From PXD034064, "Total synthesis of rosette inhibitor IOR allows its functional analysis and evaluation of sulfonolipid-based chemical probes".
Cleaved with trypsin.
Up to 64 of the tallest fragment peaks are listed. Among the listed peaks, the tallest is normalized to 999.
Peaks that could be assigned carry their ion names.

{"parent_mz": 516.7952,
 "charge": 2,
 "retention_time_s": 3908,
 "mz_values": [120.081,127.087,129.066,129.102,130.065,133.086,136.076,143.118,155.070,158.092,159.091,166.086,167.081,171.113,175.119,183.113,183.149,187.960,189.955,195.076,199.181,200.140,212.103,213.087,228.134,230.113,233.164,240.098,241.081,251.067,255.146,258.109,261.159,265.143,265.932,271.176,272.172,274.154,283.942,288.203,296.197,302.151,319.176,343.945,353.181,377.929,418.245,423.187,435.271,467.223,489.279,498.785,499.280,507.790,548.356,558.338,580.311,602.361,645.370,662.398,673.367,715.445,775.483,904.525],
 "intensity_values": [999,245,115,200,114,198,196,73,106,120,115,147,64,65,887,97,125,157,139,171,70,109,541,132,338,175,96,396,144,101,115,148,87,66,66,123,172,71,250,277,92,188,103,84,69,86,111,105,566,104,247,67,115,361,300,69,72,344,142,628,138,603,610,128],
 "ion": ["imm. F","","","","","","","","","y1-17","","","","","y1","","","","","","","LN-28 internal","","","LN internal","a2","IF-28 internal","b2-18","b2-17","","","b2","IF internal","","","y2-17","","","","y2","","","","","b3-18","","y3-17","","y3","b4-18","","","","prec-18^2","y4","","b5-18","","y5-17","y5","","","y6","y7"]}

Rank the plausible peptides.
QELNIFLR
Confidence in the match: confident, 99%
Runners-up: none close

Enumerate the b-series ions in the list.
b2.

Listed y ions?
y1, y2, y3, y4, y5, y6 and y7.

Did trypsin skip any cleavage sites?
No, none.

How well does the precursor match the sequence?
A theoretical m/z of 516.7955 puts the error at -0.5 ppm.